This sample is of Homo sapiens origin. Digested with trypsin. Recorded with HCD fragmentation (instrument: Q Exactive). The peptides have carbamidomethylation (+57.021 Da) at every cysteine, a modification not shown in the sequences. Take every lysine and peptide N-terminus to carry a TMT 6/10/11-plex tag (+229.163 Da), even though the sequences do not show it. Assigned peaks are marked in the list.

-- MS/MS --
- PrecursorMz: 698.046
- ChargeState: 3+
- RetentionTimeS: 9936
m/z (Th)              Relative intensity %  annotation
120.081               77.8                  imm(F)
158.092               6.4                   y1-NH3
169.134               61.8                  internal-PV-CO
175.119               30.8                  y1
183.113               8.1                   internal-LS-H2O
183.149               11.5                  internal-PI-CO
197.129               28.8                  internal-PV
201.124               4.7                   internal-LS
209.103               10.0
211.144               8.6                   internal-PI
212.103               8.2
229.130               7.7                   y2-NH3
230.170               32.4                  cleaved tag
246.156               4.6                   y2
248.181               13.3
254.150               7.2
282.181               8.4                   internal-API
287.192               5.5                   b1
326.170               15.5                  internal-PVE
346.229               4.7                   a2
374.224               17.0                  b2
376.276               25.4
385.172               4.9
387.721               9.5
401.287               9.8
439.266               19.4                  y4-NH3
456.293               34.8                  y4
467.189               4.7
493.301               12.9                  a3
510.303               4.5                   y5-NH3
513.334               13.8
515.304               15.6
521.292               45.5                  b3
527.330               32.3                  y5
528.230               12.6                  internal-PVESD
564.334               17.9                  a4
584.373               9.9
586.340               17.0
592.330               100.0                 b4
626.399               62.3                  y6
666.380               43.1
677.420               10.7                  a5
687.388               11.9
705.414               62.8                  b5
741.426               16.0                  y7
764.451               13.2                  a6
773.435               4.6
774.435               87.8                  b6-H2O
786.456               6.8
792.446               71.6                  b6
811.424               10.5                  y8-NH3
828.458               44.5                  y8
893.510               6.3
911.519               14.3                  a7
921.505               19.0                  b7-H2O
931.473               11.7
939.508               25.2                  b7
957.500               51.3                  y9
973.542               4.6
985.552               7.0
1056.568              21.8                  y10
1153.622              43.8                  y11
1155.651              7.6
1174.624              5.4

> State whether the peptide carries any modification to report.
Modifications to report: none.

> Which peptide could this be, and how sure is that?
GSFALSFPVESDVAPIAR
Estimated confidence: 99%

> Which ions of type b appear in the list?
b1, b2, b3, b4, b5, b6 and b7.

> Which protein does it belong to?
Pregnancy zone protein (PZP, P20742), residues 518 to 535.